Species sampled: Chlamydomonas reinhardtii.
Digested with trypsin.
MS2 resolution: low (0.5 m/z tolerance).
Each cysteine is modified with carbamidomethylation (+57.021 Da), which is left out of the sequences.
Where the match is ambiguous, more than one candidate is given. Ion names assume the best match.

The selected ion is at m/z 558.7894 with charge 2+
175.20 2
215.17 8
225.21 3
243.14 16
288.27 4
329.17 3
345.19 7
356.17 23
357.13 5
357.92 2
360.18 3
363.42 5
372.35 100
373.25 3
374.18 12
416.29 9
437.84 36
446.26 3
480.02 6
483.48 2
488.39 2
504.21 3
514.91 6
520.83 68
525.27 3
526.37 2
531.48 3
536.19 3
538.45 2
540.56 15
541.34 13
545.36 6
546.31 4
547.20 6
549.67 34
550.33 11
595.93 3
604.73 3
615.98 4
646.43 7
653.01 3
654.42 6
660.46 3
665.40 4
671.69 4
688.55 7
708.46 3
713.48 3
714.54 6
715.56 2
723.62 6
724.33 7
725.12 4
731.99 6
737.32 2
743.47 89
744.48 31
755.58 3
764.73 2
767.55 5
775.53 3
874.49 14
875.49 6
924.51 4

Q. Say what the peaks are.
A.
175.20  y1+ +R
288.27  y2+ +L
416.29  y3+ +Q
545.36  y4+ +E
646.43  y5+ +T
743.47  y6+ +P
372.35  y6++
874.49  y7+ +M
437.84  y7++
243.14  b2+ +EL
374.18  b3+ +M
225.21  b2-H2O+
356.17  b3-H2O+
924.51  b8-H2O+
215.17  a2+
549.67  prec-H2O++
357.13  b3-H2O+ isotope
744.48  y6+ isotope
875.49  y7+ isotope

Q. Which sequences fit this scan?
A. ELMPTEQLR
How sure: very strong

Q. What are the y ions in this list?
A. y1, y2, y3, y4, y5, y6 and y7.

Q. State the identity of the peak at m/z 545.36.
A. m/z 545.36 is labelled y4+, which refers to the last 4 residues (EQLR), charge 1+.

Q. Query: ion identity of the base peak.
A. m/z 372.35, ion y6++, the last 6 residues (PTEQLR), charge 2+.